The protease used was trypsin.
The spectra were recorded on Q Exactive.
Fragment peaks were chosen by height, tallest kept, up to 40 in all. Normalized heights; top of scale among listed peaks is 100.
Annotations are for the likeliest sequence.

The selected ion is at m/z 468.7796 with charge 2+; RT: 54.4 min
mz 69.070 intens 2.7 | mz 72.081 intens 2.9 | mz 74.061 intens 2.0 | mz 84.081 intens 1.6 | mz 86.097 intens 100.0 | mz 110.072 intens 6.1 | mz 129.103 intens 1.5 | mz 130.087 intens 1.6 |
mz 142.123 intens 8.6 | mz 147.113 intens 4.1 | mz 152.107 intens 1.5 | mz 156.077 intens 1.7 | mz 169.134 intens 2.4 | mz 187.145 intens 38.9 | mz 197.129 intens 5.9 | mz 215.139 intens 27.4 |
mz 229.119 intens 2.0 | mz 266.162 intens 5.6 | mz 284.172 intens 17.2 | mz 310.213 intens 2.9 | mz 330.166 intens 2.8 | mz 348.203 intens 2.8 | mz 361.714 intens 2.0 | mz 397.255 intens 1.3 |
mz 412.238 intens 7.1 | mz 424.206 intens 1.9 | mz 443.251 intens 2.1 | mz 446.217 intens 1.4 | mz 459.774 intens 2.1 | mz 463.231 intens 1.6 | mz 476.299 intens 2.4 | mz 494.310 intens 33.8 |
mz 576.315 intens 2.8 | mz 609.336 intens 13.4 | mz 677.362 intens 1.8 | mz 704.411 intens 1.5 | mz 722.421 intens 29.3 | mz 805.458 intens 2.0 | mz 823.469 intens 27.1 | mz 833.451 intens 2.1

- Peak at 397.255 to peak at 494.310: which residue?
  Gap of 97.055 observed, consistent with residue mass 97.053 for proline (P).

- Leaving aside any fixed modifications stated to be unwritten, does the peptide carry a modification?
  Modifications to report: none.

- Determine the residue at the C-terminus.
  Lysine, K.

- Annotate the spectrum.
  {"74.061": "immonium T", "84.081": "immonium K-17", "86.097": "immonium L/I", "110.072": "immonium H", "129.103": "y1-18", "130.087": "y1-17", "147.113": "y1", "187.145": "a2", "197.129": "b2-18", "215.139": "b2", "229.119": "int LD", "266.162": "y2-18", "284.172": "y2", "310.213": "b3-18", "330.166": "int TLD", "348.203": "int PIH", "361.714": "y6^2", "397.255": "y3", "412.238": "y7^2", "443.251": "b4", "459.774": "p-18^2", "463.231": "int DPIH", "476.299": "y4-18", "494.310": "y4", "609.336": "y5", "704.411": "y6-18", "722.421": "y6", "805.458": "y7-18", "823.469": "y7"}

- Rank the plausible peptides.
  1. ITLDPIHK 99%

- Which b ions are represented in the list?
  b2 and b4.

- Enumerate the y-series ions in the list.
  y1, y2, y3, y4, y5, y6 and y7.

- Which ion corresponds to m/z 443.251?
  The ion b4 accounts for m/z 443.251: the first 4 residues (ITLD), charge 1+.